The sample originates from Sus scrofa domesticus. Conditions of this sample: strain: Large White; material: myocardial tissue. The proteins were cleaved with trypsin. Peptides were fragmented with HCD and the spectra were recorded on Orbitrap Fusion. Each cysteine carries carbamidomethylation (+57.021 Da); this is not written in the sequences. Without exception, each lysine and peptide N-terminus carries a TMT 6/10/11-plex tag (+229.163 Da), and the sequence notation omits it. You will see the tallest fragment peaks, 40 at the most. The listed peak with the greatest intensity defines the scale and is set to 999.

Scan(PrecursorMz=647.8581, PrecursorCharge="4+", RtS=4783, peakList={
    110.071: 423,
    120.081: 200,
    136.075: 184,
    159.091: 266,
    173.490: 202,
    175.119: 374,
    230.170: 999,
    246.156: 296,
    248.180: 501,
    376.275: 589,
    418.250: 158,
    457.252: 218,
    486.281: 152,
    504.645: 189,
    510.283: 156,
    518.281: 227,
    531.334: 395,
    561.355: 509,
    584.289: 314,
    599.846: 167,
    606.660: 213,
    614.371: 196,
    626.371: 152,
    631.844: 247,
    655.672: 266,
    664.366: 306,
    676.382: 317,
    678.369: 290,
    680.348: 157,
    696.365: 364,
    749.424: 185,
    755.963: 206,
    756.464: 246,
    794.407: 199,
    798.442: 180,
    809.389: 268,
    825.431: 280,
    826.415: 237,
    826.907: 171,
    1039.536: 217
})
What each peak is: 376.275 -> y1; 561.355 -> y4; 676.382 -> y5; 1039.536 -> y8; 749.424 -> y10²⁺; 418.250 -> b2; 531.334 -> b3; 678.369 -> b4; 614.371 -> b4-CH4SO; 110.071 -> H immonium; 159.091 -> W immonium; 230.170 -> tag ion
Likeliest peptide: TSLM(ox)LNWTKPEHDGGAK
Assignment confidence: high
Next best: none found
Chemical formula: C106[13C]12H189N26[15N]3O33S
Error: -0.2 ppm
Explained intensity: 41%
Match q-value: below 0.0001
Precursor neutral mass: 2587.403 Da